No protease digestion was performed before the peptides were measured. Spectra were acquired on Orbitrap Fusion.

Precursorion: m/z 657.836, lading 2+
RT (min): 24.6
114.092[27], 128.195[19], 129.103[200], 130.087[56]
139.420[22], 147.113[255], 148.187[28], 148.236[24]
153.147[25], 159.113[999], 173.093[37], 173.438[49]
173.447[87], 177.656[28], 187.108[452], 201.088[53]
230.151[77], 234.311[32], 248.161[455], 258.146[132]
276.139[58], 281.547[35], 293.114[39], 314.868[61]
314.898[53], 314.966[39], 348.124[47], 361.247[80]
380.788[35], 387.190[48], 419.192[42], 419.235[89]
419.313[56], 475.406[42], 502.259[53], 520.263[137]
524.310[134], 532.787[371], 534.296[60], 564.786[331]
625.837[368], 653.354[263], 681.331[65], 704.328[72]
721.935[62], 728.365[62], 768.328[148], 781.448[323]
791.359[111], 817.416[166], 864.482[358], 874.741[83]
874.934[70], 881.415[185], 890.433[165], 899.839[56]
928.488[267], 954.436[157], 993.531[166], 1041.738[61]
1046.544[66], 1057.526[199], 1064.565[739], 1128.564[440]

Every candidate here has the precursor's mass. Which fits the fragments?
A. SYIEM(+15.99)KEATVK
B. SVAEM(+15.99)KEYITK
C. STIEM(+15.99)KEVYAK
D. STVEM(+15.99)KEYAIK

B fits best.

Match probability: 0.99
Assigned peaks: {"y1-H2O": 129.103, "y1-NH3": 130.087, "y1": 147.113, "a2": 159.113, "internal AE-CO": 173.093, "b2": 187.108, "internal AE": 201.088, "a3": 230.151, "y2": 248.161, "b3": 258.146, "internal M(+15.99)K": 276.139, "internal EY": 293.114, "internal AEM(+15.99)": 348.124, "y3": 361.247, "b4": 387.190, "y8-H2O^2+": 520.263, "y4": 524.310, "y9-CH4SO^2+": 532.787, "internal KEYI": 534.296, "y9^2+": 564.786, "parent-CH4SO^2+": 625.837, "y5": 653.354, "y6": 781.448, "b7": 791.359, "y7-CH4SO": 864.482, "b8-CH4SO": 890.433, "y7": 928.488, "b8": 954.436, "y8-CH4SO": 993.531, "y8": 1057.526, "y9-CH4SO": 1064.565, "y9": 1128.564}